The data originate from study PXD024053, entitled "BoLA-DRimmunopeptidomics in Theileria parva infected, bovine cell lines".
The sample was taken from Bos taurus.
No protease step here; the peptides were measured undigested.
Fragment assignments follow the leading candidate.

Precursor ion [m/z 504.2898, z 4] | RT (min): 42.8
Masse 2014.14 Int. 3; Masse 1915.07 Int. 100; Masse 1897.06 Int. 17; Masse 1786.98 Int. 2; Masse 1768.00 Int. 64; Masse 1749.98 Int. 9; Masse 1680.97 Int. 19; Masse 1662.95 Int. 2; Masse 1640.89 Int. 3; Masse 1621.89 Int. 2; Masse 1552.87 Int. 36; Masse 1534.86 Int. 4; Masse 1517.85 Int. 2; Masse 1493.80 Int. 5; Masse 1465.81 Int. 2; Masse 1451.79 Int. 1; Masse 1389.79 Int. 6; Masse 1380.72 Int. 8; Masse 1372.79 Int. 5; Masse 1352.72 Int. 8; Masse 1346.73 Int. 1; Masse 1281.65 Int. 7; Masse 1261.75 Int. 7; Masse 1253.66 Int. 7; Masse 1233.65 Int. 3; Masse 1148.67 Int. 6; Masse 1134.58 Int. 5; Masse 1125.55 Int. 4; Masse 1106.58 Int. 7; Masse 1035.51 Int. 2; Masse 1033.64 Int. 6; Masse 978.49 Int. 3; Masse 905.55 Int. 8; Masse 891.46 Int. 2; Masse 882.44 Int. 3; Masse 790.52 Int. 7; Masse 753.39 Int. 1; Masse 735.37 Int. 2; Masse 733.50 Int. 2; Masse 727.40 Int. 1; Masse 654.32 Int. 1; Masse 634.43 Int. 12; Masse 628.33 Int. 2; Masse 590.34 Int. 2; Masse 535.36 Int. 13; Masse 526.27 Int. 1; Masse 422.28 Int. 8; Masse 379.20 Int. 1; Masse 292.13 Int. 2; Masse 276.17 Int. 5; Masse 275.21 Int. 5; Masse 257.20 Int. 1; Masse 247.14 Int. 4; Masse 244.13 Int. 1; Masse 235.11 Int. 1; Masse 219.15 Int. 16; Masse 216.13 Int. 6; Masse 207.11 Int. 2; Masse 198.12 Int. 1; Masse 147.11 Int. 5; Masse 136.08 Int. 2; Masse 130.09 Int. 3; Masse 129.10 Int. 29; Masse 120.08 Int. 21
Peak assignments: y1 (147.11); y2 (275.21); y3 (422.28); y4 (535.36); y5 (634.43); y6 (733.50); y7 (790.52); y8 (905.55); y9 (1033.64); y10 (1148.67); y11 (1261.75); y13 (1552.87); y14 (1680.97); y15 (1768.00); y16 (1915.07); b2 (247.14); b6 (753.39); b11 (1281.65); b12 (1380.72); y1-H2O (129.10); y1-NH3 (130.09); y2-H2O (257.20); y12-NH3 (1372.79); y13-H2O (1534.86); y14-H2O (1662.95); y15-H2O (1749.98); y16-H2O (1897.06); a2 (219.15); a11 (1253.66); a12 (1352.72); parent (2014.14); internal SK-H2O (198.12); internal FS-CO (207.11); internal SK (216.13); internal FS (235.11); internal DK (244.13); internal FK (276.17); internal YQ (292.13); internal SKY (379.20); internal FSKY (526.27); imm F (120.08); imm Y (136.08)
Proposed peptide: VFSKYQLDKDGVVLFKK [0.99]
Modifications: none | Molecular formula: C96H152N22O25 | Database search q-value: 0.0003 | Protein match: Protein disulfide-isomerase (P4HB, P05307) | Order not fixed by the main ion series: Y5-Q6